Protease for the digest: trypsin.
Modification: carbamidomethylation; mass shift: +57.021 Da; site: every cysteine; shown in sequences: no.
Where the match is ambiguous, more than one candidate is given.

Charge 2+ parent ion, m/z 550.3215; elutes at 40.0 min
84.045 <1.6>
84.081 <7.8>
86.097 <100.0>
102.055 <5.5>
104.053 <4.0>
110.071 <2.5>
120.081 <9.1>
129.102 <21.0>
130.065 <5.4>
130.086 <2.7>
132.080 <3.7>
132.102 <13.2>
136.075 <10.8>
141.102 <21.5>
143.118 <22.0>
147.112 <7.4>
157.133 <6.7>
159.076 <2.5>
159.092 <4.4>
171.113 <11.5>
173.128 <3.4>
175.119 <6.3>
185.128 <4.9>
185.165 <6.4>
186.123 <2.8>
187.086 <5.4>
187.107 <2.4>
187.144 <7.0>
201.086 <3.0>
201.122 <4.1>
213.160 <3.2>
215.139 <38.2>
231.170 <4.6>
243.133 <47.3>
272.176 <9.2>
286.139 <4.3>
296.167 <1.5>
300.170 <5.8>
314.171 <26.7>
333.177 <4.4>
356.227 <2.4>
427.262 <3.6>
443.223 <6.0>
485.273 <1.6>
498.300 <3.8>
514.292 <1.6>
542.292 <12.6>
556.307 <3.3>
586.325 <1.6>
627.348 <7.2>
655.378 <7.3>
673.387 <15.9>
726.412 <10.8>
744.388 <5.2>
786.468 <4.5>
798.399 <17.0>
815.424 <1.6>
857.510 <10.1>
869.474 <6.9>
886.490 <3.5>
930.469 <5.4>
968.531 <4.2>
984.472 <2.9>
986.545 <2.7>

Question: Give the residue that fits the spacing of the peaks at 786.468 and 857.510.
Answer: The distance between the peaks is 71.042, which fits the residue mass of alanine (A), 71.037.

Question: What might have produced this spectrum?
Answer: IEALGGKAEVI (secure, 99%)

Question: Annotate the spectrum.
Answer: 86.10 L/I immonium; 243.13 b2; 215.14 a2; 314.17 b3; 143.12 internal LG-28; 673.39 y7; 132.10 y1; 171.11 internal LG; 857.51 y9; 84.08 K-17 immonium; 655.38 y7-18; 869.47 b9; 157.13 internal AL-28; 300.17 y6-17^2; 102.06 E immonium; 185.13 internal AL; 231.17 y2; 786.47 y8; 968.53 b10; 213.16 y2-18; 201.09 internal EA; 186.12 internal GK; 986.55 y10; 356.23 internal LGGK; 84.05 E-18 immonium; 485.27 y10-17^2

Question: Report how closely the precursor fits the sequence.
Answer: Using the theoretical m/z of 550.3215, one obtains an error of 0.0 ppm.

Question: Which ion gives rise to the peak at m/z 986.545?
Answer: It is y10 at m/z 986.545: the last 10 residues (EALGGKAEVI), charge 1+.

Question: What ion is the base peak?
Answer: The peak at m/z 86.097 is the ion L/I immonium, which here means the immonium ion of leucine or isoleucine.

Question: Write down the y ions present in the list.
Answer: y1, y2, y7, y8, y9 and y10.